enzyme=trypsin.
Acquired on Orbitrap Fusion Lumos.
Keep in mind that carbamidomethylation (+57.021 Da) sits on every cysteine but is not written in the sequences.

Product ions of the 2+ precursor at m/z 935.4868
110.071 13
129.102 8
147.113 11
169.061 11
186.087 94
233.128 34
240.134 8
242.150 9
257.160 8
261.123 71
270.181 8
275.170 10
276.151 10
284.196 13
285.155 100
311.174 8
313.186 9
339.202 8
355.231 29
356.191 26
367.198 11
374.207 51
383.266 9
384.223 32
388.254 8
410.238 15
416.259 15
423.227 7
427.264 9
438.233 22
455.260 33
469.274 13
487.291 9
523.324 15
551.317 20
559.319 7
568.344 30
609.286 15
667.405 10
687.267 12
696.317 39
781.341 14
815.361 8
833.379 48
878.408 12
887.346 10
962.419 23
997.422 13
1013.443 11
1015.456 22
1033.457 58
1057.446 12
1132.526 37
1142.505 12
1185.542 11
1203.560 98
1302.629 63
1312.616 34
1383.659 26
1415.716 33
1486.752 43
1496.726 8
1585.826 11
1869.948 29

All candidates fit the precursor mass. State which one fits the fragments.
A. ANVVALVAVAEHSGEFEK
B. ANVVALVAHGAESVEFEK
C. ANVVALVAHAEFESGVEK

Answer: A

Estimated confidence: near certain
Ions assigned: 110.071 = imm H | 129.102 = y1-H2O | 147.113 = y1 | 169.061 = b2-NH3 | 186.087 = b2 | 242.150 = int. AVA | 257.160 = a3 | 270.181 = int. VVA | 276.151 = y2 | 284.196 = int. VAL | 285.155 = b3 | 313.186 = int. NVV | 355.231 = int. ALVA | 367.198 = b4-NH3 | 383.266 = int. VVAL | 384.223 = b4 | 423.227 = y3 | 427.264 = a5 | 438.233 = b5-NH3 | 455.260 = b5 | 551.317 = b6-NH3 | 568.344 = b6 | 609.286 = y5 | 696.317 = y6 | 815.361 = y7-H2O | 833.379 = y7 | 962.419 = y8 | 1033.457 = y9 | 1132.526 = y10 | 1185.542 = y11-H2O | 1203.560 = y11 | 1302.629 = y12 | 1415.716 = y13 | 1486.752 = y14 | 1585.826 = y15